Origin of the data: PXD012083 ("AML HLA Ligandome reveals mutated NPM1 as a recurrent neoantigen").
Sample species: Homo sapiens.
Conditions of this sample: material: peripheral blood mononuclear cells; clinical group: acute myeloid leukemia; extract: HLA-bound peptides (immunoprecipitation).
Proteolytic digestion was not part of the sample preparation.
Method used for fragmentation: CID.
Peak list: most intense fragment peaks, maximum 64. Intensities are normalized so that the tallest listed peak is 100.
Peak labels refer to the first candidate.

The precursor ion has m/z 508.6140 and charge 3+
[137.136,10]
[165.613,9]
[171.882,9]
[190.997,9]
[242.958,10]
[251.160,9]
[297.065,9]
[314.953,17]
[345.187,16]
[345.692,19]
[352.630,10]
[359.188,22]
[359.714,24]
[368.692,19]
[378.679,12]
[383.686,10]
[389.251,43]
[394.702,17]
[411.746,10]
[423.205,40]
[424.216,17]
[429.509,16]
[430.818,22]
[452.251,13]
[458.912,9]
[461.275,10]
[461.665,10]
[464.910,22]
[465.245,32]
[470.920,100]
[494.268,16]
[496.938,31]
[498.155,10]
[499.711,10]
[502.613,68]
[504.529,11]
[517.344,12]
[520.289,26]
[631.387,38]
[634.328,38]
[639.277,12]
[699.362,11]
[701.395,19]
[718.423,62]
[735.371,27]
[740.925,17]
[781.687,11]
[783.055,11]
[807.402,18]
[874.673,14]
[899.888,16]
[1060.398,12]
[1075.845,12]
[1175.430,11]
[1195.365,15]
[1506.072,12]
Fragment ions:
mz,ion
359.188,b6-H2O++
359.714,y6++
389.251,y3
394.702,b7-H2O++
494.268,y9-NH3++
502.613,prec-H2O+++
517.344,y4
520.289,b4
631.387,y5
634.328,b5
701.395,y6-NH3
718.423,y6
735.371,b6
Likeliest peptide: RLSYNTASNKTRL
Estimated confidence: 99%
Alternatives: -
Chemical formula: C64H110N22O21
Calculated mass: 1522.8216 Da
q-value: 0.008
Protein's organism: Homo sapiens
Neutral mass: 1522.820 Da
Residues whose order the peaks leave open: R1-Y4, T11-L13